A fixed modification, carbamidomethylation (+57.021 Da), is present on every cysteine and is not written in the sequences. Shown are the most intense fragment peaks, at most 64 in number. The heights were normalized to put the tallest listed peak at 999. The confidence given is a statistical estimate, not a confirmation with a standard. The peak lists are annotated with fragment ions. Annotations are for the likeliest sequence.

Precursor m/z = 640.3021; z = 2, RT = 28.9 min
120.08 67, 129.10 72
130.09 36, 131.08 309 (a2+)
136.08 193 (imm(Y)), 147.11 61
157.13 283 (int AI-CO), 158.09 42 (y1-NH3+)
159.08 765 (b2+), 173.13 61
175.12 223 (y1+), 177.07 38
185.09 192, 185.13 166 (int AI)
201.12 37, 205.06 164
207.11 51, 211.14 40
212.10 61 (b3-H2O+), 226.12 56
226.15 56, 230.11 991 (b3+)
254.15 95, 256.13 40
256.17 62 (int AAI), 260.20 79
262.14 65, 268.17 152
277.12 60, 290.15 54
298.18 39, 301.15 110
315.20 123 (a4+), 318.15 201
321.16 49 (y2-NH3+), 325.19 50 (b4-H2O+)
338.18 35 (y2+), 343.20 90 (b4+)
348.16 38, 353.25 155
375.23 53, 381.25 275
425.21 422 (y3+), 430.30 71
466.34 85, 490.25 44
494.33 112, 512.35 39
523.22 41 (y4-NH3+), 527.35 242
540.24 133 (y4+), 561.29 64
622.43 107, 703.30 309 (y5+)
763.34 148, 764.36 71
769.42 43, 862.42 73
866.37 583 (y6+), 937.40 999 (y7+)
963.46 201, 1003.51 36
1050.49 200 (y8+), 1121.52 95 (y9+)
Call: SAAIAYYDSYR, very high
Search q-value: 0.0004; Measured neutral mass: 1278.590 Da; Cleavage: one end was not made by the enzyme

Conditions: Enzyme: trypsin. Data were collected with HCD fragmentation on Q Exactive.